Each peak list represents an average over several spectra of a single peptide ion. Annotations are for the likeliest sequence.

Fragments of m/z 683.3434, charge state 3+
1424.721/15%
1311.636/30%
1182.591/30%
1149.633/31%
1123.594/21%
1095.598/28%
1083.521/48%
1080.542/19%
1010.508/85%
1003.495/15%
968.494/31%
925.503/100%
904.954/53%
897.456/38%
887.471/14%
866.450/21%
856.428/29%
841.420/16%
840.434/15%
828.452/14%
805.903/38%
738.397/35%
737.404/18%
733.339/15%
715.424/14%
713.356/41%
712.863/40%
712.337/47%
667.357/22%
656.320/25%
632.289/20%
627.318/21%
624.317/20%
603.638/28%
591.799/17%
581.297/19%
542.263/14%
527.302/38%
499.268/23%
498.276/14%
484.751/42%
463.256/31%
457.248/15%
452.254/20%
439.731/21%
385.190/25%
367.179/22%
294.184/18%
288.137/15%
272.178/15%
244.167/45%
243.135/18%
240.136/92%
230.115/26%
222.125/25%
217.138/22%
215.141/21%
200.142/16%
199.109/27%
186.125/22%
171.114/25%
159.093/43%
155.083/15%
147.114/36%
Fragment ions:
147.114,y1
159.093,imm. W
171.114,PT-CO internal
186.125,GK internal
199.109,PT internal
215.141,LE-CO internal
222.125,b2-H2O
240.136,b2
243.135,LE internal
288.137,TW internal
294.184,y2
367.179,PTW-H2O internal
385.190,PTW internal
452.254,y4
484.751,y9^2
498.276,PTWL internal
542.263,y10^2
581.297,y5
591.799,y11^2
603.638,y16^3
624.317,b5
627.318,PTWLE internal
656.320,y12^2
712.337,y6
712.863,y13^2
713.356,y13^2 13C
737.404,b6
805.903,y14^2
840.434,y7
856.428,y15^2
866.450,b7
897.456,y8
904.954,y16^2
968.494,y9
1080.542,b9
1083.521,y10
1182.591,y11
1311.636,y12
1424.721,y13
Ranked matches:
  E(pyro)KPTWLEVDAGKMEGTFK (prob. 99%)
Formula: C93H142N22O28S
Theoretical neutral mass: 2047.0085 Da
Intensity explained: 62%
Taxon: Escherichia coli
Stretches of unproven order: E1-K2, G15-T16

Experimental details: The specimen is from Escherichia coli. Frag. method: HCD.